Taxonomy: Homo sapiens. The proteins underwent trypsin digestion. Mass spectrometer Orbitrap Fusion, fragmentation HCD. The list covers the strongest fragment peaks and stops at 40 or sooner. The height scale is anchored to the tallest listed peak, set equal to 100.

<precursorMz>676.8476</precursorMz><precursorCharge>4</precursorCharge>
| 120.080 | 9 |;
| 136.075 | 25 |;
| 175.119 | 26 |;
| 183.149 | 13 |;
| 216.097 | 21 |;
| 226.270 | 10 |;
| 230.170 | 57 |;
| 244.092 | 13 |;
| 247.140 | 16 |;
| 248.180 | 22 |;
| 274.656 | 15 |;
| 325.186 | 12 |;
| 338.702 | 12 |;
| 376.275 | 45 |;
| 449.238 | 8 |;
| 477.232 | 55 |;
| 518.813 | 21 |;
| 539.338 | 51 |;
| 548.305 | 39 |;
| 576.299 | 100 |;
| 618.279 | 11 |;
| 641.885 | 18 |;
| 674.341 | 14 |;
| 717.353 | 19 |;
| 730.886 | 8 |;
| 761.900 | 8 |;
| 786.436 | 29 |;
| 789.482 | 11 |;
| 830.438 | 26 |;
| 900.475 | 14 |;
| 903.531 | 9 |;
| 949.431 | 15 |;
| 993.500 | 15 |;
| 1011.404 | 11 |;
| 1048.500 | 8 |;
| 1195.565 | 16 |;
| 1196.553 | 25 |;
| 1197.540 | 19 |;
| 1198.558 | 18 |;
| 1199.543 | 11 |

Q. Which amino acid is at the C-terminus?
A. The residue is lysine (K).

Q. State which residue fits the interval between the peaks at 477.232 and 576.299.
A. Delta = 99.067; match: valine (V) (residue mass 99.068).

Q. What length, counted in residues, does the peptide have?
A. Residue count: 19.

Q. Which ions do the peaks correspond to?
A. y1 +K[+229.1629] at 376.275, y2 +Y at 539.338, y3²⁺ +H at 338.702, y4 +I at 789.482, y5 +N at 903.531, y9²⁺ at 674.341, y10²⁺ +L at 730.886, b2 +[+229.1629]-SC[+57.0215] at 477.232, b3 +V at 576.299, b5 +PL at 786.436, b6 +N at 900.475, a2 at 449.238, a3 at 548.305, int NT at 216.097, int NE at 244.092, int PLN at 325.186, Y immonium at 136.075, intact tag at 230.170

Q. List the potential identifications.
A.
- [+229.1629]-SC[+57.0215]VPLNTNELNSNENIHYK[+229.1629], 0.99